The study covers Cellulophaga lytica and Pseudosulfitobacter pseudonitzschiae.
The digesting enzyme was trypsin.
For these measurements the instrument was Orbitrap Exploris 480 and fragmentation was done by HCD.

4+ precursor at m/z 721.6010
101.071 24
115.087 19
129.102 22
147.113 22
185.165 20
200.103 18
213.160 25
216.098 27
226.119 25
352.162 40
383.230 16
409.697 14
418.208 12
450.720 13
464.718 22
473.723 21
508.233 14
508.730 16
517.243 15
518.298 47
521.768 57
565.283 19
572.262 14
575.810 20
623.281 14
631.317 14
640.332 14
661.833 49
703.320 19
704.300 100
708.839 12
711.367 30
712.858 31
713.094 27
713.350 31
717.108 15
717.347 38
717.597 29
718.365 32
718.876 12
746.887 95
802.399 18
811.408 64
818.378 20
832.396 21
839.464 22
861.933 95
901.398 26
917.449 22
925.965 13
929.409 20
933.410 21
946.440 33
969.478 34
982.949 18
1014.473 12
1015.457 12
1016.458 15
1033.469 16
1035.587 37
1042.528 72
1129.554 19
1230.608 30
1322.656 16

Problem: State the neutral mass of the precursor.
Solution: The neutral mass is 2882.375 Da, from (m/z − 1.00728) × 4.

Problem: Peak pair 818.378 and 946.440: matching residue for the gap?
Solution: Between the peaks lies a gap of 128.062, matching glutamine (Q), for which the residue mass is 128.059.

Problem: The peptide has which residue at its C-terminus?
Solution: Lysine (K).

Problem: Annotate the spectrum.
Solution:
147.113,y1
640.332,y6
711.367,y7
839.464,y8
1035.587,y10
518.298,y10(2+)
575.810,y11(2+)
1322.656,y13
661.833,y13(2+)
746.887,y15(2+)
811.408,y16(2+)
861.933,y17(2+)
925.965,y18(2+)
969.478,y19(2+)
216.098,b2
818.378,b7
409.697,b7(2+)
946.440,b8
473.723,b8(2+)
1033.469,b9
517.243,b9(2+)
129.102,y1-18
802.399,y16-18(2+)
917.449,y18-17(2+)
703.320,b6-18
704.300,b6-17
352.162,b6-18(2+)
929.409,b8-17
464.718,b8-18(2+)
1015.457,b9-18
508.233,b9-18(2+)
508.730,b9-17(2+)
572.262,b10-18(2+)
623.281,b11-17(2+)
101.071,a1
717.347,precursor-17(4+)
226.119,int PQ
717.597,precursor-17(4+) iso1
1016.458,b9-18 iso1

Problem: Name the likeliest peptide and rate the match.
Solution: QSSRFDPQSQTEGLGDDPVKASSYGVK
Est. probability: 99%

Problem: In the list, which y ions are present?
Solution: y1, y6, y7, y8, y10, y11, y13, y15, y16, y17, y18 and y19.

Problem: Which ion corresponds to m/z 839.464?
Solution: The m/z 839.464 peak is y8, meaning the last 8 residues (KASSYGVK), charge 1+.

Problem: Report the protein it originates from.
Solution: Zinc-dependent metalloprotease (Celly_1656, F0RAS4, Cellulophaga lytica), residues 551 to 577.

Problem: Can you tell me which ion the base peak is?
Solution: mz=704.300; ion=b6-17; description=the first 6 residues (QSSRFD), charge 1+ after loss of ammonia